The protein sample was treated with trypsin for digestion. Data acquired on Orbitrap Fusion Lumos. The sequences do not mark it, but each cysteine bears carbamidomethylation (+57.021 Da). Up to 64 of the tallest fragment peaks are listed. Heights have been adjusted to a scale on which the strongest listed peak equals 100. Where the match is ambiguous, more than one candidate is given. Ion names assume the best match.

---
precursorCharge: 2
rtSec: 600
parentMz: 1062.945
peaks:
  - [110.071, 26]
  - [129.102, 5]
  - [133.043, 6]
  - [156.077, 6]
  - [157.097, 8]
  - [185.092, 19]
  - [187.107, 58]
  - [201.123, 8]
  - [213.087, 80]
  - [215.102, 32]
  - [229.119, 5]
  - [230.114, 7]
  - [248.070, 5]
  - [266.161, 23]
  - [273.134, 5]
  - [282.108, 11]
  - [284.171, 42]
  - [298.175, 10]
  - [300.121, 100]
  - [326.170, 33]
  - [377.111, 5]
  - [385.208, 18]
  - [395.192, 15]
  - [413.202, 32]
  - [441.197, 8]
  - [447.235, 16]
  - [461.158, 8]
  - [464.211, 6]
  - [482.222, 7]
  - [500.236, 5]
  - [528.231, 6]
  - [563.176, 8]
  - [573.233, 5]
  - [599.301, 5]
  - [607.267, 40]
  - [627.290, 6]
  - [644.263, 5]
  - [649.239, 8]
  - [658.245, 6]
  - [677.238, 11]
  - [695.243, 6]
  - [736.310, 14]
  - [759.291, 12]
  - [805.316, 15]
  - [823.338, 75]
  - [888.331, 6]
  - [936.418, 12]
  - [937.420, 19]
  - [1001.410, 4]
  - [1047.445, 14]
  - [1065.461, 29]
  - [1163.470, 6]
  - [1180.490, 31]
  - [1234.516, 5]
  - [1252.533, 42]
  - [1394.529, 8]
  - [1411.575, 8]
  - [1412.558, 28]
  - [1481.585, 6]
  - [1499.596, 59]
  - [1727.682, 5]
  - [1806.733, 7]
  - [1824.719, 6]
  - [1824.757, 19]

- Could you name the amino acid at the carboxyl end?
  Lysine (K).

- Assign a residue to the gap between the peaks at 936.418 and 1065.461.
  The spacing of 129.043 matches glutamate (E), whose residue mass is 129.043.

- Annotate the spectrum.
  y2 (284.17); y3 (447.24); y4 (607.27); y5 (736.31); y6 (823.34); y7 (936.42); y8 (1065.46); y9 (1180.49); y11 (1411.58); b2 (215.10); b6 (627.29); y1-H2O (129.10); y2-H2O (266.16); y6-H2O (805.32); y8-H2O (1047.45); y9-NH3 (1163.47); y10-NH3 (1234.52); y11-NH3 (1394.53); y12-NH3 (1481.59); y15-NH3 (1806.73); a2 (187.11); a6 (599.30); internal-PDL (326.17); internal-SEC (377.11); internal-SPDL (413.20); internal-CYH (461.16); internal-PDLSC (573.23); imm(H) (110.07); imm(C(cam)) (133.04)

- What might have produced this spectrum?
  DVSPDLSCADEISECYHK
Confidence in the match: very high